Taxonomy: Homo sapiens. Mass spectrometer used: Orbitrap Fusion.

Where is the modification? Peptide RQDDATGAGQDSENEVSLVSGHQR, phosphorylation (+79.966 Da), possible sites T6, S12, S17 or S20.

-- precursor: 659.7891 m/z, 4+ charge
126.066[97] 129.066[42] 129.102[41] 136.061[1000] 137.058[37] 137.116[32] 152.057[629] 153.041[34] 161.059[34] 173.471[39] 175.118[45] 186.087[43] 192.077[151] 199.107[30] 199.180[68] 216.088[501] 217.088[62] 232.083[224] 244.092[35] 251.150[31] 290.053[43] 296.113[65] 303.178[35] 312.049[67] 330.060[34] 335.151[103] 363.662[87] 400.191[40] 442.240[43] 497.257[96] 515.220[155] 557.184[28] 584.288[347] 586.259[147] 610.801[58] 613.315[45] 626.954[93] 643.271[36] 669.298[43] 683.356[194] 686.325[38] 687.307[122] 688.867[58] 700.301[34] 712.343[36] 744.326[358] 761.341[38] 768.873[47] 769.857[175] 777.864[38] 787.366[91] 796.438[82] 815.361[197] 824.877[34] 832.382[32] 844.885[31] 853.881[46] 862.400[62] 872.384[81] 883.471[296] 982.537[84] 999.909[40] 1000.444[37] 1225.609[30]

A modification at S12 accounts for y(11)^2 at 613.315, y(8) at 883.471 and y(9) at 982.537, whereas one at S17 does not. Modification at S12 explains b(6) at 687.307, b(7) at 744.326 and b(8) at 815.361; modification at T6 does not. Ion(s) y(5) at 584.288, y(6) at 683.356 and y(8) at 883.471: match for S12, no match for S20. The position is S12, as in RQDDATGAGQDS(+79.97)ENEVSLVSGHQR.

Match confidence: 99%
Fragment ions:
b(7) 744.33
y(5) 584.29
y(8) 883.47
b(8) 815.36
y(6) 683.36
y(14)-H3PO4^2 769.86
b(4) 515.22
b(5) 586.26
b(6) 687.31
b(6)-H2O^2 335.15
y(4) 497.26
a(8) 787.37
b(7)-H2O^2 363.66
y(9) 982.54
y(7) 796.44
b(9) 872.38
y(16)-H3PO4^2 862.40
y(11)^2 613.32
y(1) 175.12
b(6)-H2O 669.30
GQ internal 186.09
y(8)^2 442.24
GA internal 129.07
b(3) 400.19
y(13)^2 761.34
b(10) 1000.44
y(13)-H3PO4^2 712.34
QD internal 244.09
y(2) 303.18